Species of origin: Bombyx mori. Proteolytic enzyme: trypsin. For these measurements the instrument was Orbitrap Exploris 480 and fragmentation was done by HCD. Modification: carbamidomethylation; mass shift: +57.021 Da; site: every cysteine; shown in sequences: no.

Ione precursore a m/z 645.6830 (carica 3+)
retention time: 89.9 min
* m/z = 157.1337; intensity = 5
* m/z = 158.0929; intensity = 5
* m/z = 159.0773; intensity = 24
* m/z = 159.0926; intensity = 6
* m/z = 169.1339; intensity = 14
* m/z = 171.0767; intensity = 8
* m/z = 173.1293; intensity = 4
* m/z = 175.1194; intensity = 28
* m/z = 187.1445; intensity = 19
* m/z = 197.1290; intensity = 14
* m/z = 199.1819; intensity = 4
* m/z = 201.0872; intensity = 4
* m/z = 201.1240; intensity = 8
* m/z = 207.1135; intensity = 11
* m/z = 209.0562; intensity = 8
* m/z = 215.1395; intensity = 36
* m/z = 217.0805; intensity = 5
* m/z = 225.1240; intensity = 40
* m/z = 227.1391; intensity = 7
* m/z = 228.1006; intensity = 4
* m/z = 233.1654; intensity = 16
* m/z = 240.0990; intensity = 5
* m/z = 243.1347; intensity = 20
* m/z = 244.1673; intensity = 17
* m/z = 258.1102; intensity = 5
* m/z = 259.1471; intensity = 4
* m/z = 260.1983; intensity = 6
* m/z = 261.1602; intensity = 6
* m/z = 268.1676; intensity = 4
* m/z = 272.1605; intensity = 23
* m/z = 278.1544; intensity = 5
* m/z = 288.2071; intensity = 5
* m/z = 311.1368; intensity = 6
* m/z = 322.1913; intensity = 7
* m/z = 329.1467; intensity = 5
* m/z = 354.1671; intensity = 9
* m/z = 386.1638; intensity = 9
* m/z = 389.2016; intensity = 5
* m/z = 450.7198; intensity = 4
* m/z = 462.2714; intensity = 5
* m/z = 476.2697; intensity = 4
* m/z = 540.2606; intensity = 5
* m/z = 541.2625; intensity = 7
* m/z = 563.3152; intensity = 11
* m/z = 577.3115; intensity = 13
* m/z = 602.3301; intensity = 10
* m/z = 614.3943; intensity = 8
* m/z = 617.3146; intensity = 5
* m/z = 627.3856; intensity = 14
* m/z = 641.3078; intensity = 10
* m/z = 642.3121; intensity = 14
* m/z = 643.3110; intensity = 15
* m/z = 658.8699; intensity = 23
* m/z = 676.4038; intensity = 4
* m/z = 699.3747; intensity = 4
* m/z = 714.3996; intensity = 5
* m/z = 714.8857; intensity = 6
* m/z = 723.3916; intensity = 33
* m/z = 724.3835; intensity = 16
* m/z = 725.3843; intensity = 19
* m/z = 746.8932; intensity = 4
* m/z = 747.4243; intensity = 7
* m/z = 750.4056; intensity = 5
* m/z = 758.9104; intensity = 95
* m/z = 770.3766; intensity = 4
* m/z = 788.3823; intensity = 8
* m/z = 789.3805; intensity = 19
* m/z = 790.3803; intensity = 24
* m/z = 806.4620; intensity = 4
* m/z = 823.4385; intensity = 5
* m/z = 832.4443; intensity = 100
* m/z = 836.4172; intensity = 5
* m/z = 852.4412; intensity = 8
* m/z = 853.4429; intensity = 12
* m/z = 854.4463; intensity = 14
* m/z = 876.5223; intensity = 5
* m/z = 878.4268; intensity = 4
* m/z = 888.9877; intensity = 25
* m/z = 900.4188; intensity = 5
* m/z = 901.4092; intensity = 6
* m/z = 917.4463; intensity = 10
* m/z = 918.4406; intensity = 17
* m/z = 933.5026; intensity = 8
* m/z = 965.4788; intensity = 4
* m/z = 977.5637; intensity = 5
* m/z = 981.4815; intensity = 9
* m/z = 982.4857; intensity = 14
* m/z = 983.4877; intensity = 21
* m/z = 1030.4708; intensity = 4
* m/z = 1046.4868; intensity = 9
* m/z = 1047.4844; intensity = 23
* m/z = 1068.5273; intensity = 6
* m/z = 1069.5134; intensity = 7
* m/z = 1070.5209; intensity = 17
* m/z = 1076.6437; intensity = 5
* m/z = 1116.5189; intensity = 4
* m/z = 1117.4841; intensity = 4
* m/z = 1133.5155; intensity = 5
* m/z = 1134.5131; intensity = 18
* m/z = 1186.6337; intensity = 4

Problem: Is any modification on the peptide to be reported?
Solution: No, none to report.

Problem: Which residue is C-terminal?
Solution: Arginine, i.e. R.

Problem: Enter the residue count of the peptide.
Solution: 18 amino acid residues.

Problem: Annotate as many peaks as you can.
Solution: 175.12 [y(1)], 288.21 [y(2)], 462.27 [y(4)], 563.32 [y(5)], 676.40 [y(6)], 933.50 [y(9)], 602.33 [y(11)^2+], 658.87 [y(12)^2+], 723.39 [y(13)^2+], 758.91 [y(14)^2+], 832.44 [y(15)^2+], 888.99 [y(16)^2+], 159.08 [b(2)], 272.16 [b(3)], 158.09 [y(1)-NH3], 1186.63 [y(11)-NH3], 714.89 [y(13)-NH3^2+], 750.41 [y(14)-NH3^2+], 823.44 [y(15)-H2O^2+], 244.17 [a(3)], 240.10 [int GEA-H2O], 258.11 [int GEA], 389.20 [int ITSS]

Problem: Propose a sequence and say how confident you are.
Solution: SALFAEINRGEAITSSLR (confident, 99%)